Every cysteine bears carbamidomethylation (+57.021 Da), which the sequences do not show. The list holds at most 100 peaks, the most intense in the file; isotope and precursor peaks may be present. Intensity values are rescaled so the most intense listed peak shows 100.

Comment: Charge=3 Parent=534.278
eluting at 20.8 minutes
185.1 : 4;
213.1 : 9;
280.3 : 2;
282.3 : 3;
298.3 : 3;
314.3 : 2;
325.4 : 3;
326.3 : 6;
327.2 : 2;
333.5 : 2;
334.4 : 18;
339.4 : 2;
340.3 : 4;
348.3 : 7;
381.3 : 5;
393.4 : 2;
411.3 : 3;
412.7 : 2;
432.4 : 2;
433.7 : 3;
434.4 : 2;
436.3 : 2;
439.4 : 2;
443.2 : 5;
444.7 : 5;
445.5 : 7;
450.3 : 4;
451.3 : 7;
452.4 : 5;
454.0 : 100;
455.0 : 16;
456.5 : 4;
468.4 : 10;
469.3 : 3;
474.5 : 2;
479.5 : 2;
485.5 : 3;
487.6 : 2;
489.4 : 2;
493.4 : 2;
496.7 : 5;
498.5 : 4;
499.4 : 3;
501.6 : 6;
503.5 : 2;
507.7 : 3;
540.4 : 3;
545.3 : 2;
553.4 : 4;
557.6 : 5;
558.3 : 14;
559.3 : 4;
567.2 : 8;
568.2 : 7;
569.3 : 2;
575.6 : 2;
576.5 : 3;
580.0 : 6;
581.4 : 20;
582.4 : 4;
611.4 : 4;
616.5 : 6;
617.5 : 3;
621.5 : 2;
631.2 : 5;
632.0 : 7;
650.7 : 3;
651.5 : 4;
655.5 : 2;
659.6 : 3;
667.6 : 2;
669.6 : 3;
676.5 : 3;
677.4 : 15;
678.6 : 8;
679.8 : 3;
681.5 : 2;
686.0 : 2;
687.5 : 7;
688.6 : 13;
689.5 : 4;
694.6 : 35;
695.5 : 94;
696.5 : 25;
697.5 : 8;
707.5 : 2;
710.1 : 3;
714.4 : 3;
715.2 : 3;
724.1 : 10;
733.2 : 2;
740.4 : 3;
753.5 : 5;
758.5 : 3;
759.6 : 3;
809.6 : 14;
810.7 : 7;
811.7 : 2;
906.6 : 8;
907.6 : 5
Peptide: FR(+10.01)EDHPDLIQNAK(+8.01) (confidence 0.99)
Mods: a heavy SILAC label on R2 and a heavy SILAC label on K13
Chemical formula: C57[13C]12H107N15[15N]6O22
Calculated monoisotopic mass: 1599.8124 Da
Intensity explained: 55%
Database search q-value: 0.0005
Protein: Nucleolar transcription factor 1 (Ubtf, P25976)
Observed mass: 1599.812 Da
Stretches of unproven order: F1-R2, E3-D4
Peak identities:
b(2) 314.3
y(3) 340.3
y(8)(2+) 454.0
y(4) 468.4
y(4) M+1 469.3
b(4) 558.3
b(4) M+1 559.3
b(9)(2+) 567.2
y(5) 581.4
y(5) M+1 582.4
b(5)-18 677.4
b(5)-18 M+1 678.6
b(11)(2+) 688.6
y(6) 694.6
b(5) 695.5
b(5) M+1 696.5
b(12)(2+) 724.1
y(7) 809.6
y(7) M+1 810.7
y(8) 906.6

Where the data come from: Sample species: Mus musculus. FLAG immunoprecipitation, SDS elution, SDS-PAGE with 5-7 gel slices per lane, trypsin digestion; nano reverse-phase C18 LC, LTQ-Orbitrap Velos with CID; SILAC light versus heavy (Lys6 or Lys8/Arg10) label swap. Conditions of this sample: material: embryonic stem cells; silac mix: empty vector IP (light) vs Tet1 FLAG IP (heavy). Proteins were cut into peptides with trypsin. Note that the data were acquired on LTQ Orbitrap Velos with CID fragmentation. Low-resolution MS/MS; allow 0.5 m/z on fragment masses.